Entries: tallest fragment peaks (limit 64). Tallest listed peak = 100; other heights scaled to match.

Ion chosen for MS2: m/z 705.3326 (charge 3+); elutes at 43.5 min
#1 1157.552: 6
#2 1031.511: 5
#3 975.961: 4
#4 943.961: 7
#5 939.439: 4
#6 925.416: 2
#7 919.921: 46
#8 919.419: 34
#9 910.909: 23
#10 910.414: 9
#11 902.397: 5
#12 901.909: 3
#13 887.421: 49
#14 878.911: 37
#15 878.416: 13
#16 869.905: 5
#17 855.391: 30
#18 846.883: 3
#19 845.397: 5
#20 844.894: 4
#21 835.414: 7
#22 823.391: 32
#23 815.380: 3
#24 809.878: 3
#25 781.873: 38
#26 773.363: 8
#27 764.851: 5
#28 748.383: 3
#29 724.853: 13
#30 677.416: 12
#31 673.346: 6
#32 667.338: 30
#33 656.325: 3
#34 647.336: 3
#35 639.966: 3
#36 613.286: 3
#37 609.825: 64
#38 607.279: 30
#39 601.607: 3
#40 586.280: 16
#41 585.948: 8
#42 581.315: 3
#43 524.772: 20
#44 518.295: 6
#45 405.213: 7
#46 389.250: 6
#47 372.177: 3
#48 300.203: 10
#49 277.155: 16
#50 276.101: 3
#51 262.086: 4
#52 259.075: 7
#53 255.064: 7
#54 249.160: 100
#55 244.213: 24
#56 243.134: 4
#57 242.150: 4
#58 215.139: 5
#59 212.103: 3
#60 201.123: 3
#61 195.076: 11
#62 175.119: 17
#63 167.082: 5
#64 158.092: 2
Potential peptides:
1. YIQM[+15.9949]NDDGIGRSTEETIR [confident]
Formula: C86H140N26O34S | Explained intensity: 71% | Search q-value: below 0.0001 | Order taken from the database: G10-R11, T16-I17
Matched peaks: 249.16 (a2), 609.83 (y11(2+)), 887.42 (y16-CH4SO(2+)), 919.92 (y16(2+)+i), 781.87 (y14(2+)), 919.42 (y16(2+)), 823.39 (y15-CH4SO(2+)), 855.39 (y15(2+)), 667.34 (y12(2+)), 910.91 (y16-NH3(2+)), 524.77 (y9(2+)), 175.12 (y1), 277.16 (b2), 724.85 (y13(2+)), 910.41 (y16-H2O(2+)), 773.36 (y14-NH3(2+)), 943.96 (y17-CH4SO(2+)), 835.41 (y7), 405.21 (b3), 389.25 (y3), 518.30 (y4), 1031.51 (y9-NH3), 215.14 (TI internal), 975.96 (y17(2+)), 262.09 (M[+15.9949]N internal), 242.15 (IQ internal), 276.10 (QM[+15.9949] internal), 613.29 (y16(3+)), 581.32 (y10(2+)), 748.38 (y6), 647.34 (y5), 846.88 (y15-NH3(2+)), 158.09 (y1-NH3)

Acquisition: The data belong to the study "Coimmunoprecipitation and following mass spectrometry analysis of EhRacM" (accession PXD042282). Species: Entamoeba histolytica HM-1:IMSS. The study asks which proteins bind the Rho small GTPase EhRacM, a negative regulator of macropinocytosis in Entamoeba histolytica. HA-tagged EhRacM and an empty HA vector (mock) were expressed in trophozoites, crosslinked, and immunoprecipitated with anti-HA. Three independent co-IP pairs were analysed by shotgun proteomics. Digestion: trypsin. The peptides were measured on Orbitrap Fusion Lumos.